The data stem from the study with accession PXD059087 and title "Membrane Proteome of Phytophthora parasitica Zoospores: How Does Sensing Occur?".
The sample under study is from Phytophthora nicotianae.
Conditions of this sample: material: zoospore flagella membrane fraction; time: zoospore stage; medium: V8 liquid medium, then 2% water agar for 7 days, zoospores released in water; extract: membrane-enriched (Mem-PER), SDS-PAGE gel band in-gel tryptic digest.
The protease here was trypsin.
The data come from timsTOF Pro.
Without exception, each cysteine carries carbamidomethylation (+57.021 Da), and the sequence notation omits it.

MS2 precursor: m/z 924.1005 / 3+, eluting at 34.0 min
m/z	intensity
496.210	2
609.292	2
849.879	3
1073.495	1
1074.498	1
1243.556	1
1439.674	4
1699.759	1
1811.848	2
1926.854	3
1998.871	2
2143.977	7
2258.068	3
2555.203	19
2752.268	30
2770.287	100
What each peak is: 496.210: b5-NH3, 609.292: b6-NH3, 849.879: y16²⁺, 1243.556: y11, 1439.674: y13, 1699.759: b17, 1811.848: y17, 1926.854: y18, 2258.068: y21, 2555.203: y24, 2770.287: parent
Likeliest peptide: QSPAEIFADLGSDPVN[+0.9840]GMTQHDVQGR (50%); or QSPAEIFADLGSDPVNGMTQHDVQ[+0.9840]GR (15%); or QSPAEIFADLGSDPVNGMTQ[+0.9840]HDVQGR (10%); or something else (25%)
Positional isomers that this scan does not fully resolve.